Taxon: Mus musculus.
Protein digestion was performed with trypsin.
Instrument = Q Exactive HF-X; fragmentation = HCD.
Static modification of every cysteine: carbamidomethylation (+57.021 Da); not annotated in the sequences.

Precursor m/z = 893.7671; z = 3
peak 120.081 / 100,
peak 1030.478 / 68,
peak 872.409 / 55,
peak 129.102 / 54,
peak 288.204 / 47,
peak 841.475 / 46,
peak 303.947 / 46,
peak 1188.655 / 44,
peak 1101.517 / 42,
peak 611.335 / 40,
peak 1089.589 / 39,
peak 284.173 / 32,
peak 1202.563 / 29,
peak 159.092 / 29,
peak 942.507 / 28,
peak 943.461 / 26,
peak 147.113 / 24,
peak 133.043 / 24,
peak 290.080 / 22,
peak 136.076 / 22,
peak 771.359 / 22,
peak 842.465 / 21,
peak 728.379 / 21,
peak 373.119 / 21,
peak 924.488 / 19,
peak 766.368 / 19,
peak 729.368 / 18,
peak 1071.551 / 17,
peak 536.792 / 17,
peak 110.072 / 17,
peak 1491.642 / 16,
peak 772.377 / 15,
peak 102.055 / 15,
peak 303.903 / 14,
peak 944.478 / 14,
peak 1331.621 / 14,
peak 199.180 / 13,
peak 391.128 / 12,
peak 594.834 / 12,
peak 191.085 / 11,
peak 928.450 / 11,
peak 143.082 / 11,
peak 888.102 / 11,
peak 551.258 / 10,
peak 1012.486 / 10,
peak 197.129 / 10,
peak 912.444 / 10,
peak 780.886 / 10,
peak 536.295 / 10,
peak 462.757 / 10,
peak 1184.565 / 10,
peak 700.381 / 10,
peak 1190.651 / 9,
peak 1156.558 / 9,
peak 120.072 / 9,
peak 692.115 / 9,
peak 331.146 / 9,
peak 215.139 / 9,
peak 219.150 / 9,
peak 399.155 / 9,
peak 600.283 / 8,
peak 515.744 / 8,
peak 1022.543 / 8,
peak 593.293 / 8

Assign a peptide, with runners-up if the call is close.
  KIEDELITFVCETASATCPMVHK 99%

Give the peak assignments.
102.055 (Imm-E), 110.072 (Imm-H), 120.081 (Imm-F), 129.102 (y1-H2O), 133.043 (Imm-C(cam)), 147.113 (y1), 197.129 (int. IT-H2O), 215.139 (int. IT), 284.173 (y2), 290.080 (int. CE), 373.119 (int. CET-H2O), 391.128 (int. CET), 462.757 (b8-H2O²⁺), 515.744 (y9²⁺), 536.295 (b9-H2O²⁺), 536.792 (b9-NH3²⁺), 551.258 (y10²⁺), 594.834 (b10²⁺), 611.335 (y5), 728.379 (b6), 771.359 (y6), 780.886 (b13-H2O²⁺), 841.475 (b7), 872.409 (y7), 888.102 (p-NH3³⁺), 924.488 (b8-H2O), 942.507 (b8), 943.461 (y8), 1012.486 (y9-H2O), 1030.478 (y9), 1071.551 (b9-H2O), 1089.589 (b9), 1101.517 (y10), 1184.565 (y11-H2O), 1188.655 (b10), 1202.563 (y11), 1331.621 (y12), 1491.642 (y13)

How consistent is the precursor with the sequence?
Compared with the calculated m/z (893.7657), the error amounts to +1.5 ppm.

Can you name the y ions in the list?
y1, y2, y5, y6, y7, y8, y9, y10, y11, y12 and y13.